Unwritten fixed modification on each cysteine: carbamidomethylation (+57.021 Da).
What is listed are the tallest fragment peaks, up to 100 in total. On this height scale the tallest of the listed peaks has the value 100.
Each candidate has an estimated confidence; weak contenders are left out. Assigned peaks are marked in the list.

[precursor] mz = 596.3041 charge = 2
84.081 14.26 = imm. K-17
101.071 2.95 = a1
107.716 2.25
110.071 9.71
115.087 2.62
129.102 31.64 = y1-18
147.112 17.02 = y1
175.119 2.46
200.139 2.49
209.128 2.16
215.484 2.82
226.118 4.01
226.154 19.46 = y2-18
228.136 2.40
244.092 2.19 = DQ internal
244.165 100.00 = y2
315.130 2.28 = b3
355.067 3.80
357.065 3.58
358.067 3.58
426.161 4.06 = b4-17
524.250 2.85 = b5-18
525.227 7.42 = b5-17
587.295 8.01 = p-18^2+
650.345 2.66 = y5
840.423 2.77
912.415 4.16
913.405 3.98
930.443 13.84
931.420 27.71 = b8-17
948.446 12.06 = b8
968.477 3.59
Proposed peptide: QADQVYKDPK
Chance of being right: 90%
Modifications: none
Molecular formula: C52H82N14O18
Mass error: +0.4 ppm
Explained intensity: 78%
Bond coverage: 4 of 9
From protein: Inositol 2-dehydrogenase (100120331, A0A7M7HEE9)
Position in protein: 101-110
Precursor neutral mass: 1190.594 Da
Stretches of unproven order: Q1-D3, Q4-V5, Y6-D8

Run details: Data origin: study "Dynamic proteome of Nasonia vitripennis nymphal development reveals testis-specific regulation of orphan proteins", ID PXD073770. Taxonomy: Nasonia vitripennis. Digestion: trypsin. Instrument: Q Exactive HF.